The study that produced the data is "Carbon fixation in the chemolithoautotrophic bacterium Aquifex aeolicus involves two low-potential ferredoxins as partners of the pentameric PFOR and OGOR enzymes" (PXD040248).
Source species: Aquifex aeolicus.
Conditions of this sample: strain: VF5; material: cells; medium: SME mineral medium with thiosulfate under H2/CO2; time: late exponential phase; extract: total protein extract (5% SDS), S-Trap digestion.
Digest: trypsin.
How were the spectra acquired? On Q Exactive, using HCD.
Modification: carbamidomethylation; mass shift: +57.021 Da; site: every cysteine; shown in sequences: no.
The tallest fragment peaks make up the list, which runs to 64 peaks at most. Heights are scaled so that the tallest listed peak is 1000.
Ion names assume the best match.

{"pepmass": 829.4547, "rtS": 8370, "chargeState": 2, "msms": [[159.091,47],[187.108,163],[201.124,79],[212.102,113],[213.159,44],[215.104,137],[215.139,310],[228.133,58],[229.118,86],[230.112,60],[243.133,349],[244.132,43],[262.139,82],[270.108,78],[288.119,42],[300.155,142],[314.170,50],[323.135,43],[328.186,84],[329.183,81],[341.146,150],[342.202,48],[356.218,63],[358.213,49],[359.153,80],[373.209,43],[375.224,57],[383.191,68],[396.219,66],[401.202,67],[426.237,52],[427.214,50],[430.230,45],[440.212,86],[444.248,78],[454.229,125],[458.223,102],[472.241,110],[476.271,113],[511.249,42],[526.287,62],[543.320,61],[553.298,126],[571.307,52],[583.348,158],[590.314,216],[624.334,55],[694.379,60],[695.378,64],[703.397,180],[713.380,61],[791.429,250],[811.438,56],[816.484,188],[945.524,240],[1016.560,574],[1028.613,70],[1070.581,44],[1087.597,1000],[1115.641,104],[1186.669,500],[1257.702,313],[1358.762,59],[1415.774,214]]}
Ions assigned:
mz,ion
262.139,y2 +DK
375.224,y3 +L
476.271,y4 +T
590.314,y5 +N
703.397,y6 +L
816.484,y7 +L
945.524,y8 +E
1016.560,y9 +A
1087.597,y10 +A
1186.669,y11 +V
1257.702,y12 +A
1358.762,y13 +T
1415.774,y14 +G
243.133,b2 +LE
300.155,b3 +G
401.202,b4 +T
472.241,b5 +A
571.307,b6 +V
713.380,b8 +AA
1070.581,y10-17
383.191,b4-18
454.229,b5-18
553.298,b6-18
624.334,b7-18
695.378,b8-18
215.139,a2
373.209,a4
444.248,a5
201.124,int. LD-28
212.102,int. GTA-18
228.133,int. LN
229.118,int. LD
230.112,int. GTA
270.108,int. EGT-18
288.119,int. EGT
314.170,int. AEL
329.183,int. LNT
356.218,int. ELL
359.153,int. EGTA
Leading candidate: LEGTAVAAELLNTLDK (near certain, 99%)
Formula: C72H124N18O26 | Calculated monoisotopic mass: 1656.8934 Da | Mass error: +0.9 ppm | Matched intensity: 75% | Bonds covered: 13 of 15 | Protein: Flagellar motor switch protein FliG (fliG, O66891) | Taxon: Aquifex aeolicus | Observed mass: 1656.895 Da